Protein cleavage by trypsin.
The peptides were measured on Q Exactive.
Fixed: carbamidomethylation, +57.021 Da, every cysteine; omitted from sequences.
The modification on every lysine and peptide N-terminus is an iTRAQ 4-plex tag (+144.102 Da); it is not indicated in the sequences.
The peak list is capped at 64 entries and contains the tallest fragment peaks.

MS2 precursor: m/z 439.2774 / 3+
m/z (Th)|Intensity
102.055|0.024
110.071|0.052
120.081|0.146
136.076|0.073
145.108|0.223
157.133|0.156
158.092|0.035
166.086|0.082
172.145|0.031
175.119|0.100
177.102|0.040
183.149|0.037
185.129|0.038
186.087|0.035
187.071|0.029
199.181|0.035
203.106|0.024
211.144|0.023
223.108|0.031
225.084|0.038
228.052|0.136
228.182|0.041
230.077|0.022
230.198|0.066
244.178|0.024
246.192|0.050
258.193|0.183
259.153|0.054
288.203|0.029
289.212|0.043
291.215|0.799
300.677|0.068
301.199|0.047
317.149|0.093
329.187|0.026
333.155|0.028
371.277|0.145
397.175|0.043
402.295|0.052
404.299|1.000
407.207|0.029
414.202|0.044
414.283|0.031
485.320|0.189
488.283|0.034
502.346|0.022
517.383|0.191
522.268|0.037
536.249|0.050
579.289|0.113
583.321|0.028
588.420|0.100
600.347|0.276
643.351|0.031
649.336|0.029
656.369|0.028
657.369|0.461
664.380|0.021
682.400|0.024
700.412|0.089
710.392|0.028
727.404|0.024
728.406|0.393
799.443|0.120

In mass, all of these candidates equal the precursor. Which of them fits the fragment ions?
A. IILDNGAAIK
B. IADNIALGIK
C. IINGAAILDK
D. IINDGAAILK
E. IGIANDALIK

D. Count the b and y ions that match: 4 for A, 3 for B, 4 for C, 11 for D and 7 for E.

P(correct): 99%
Peak annotations: y1 +K 291.215 | y2 +L 404.299 | y3 +I 517.383 | y4 +A 588.420 | b1 +I 258.193 | b2 +I 371.277 | b3 +N 485.320 | b4 +D 600.347 | b5 +G 657.369 | b6 +A 728.406 | b7 +A 799.443 | b4-NH3 583.321 | b6-H2O 710.392 | a1 230.198 | a6 700.412 | AI-CO internal 157.133 | AI internal 185.129 | ND internal 230.077 | intact tag 145.108